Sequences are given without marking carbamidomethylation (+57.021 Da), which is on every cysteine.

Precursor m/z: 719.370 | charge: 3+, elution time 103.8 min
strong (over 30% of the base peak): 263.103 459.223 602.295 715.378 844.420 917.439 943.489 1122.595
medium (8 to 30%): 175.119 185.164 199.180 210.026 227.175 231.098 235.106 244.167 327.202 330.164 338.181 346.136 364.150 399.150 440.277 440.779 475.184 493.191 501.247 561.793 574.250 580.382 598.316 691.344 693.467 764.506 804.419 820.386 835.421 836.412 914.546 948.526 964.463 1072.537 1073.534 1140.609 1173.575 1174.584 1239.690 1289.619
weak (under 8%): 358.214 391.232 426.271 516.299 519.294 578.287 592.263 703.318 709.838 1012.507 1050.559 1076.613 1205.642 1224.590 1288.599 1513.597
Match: KGAPIIIADCTVPEGDLAGMK - 0.90
Modified residues: only the fixed ones; Backbone bonds with an ion: 8 of 20; Source protein: glutamine--fructose-6-phosphate transaminase (isomerizing) (gfat-1, Q19130); Stretches of unproven order: K1-I6, D9-T11, G15-D16, L17-K21
Peaks accounted for:
ion	m/z
y5	519.294
y7	691.344
y8	820.386
y9	917.439
y9^2	459.223
b6	580.382
b7	693.467
b8	764.506
b11	1140.609
y16-18^2	836.412
b11-18	1122.595
internal-PEGD	399.150

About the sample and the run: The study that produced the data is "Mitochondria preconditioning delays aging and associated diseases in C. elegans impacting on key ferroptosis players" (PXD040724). This sample is of Caenorhabditis elegans origin. Sample details: material: whole worms; extract: tryptic digest of worm lysate. Enzyme: trypsin. The mass spectrometer was Q Exactive.